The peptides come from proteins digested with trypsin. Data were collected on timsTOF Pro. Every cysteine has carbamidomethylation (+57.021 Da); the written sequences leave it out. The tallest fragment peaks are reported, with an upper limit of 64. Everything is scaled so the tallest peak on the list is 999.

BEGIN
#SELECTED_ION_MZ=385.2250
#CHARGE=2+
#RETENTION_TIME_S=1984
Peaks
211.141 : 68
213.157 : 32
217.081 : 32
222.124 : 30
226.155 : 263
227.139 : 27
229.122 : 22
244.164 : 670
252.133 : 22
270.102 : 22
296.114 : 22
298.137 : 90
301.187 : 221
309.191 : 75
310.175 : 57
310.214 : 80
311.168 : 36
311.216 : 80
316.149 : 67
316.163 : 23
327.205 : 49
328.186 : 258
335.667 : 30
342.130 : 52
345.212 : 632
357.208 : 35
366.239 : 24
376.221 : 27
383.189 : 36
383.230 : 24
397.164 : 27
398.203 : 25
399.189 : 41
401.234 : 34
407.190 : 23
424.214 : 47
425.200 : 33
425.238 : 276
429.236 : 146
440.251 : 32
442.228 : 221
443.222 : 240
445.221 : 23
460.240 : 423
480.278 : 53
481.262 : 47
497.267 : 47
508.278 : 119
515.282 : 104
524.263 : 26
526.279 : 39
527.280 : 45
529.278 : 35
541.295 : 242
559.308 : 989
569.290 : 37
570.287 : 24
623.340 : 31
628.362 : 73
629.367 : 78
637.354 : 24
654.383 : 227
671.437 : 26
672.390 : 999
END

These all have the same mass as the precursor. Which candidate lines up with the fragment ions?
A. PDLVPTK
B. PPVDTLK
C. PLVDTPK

Candidate C, PLVDTPK. Matched b and y ions by option: 4 for A, 2 for B and 10 for C.

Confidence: 99%
Ion assignments: {"y6": 672.390, "y5": 559.308, "y2": 244.164, "y3": 345.212, "y4": 460.240, "b4": 425.238, "y2-H2O": 226.155, "y3-NH3": 328.186, "y5-H2O": 541.295, "y6-H2O": 654.383, "y4-H2O": 442.228, "internal-LVDT": 429.236, "b5-H2O": 508.278, "internal-VDT-H2O": 298.137, "b3": 310.214, "b2": 211.141, "internal-VDT": 316.149, "y3-H2O": 327.205, "b5": 526.279, "internal-LV": 213.157, "internal-DT": 217.081, "b6": 623.340, "y2-NH3": 227.139, "p-H2O 2+": 376.221}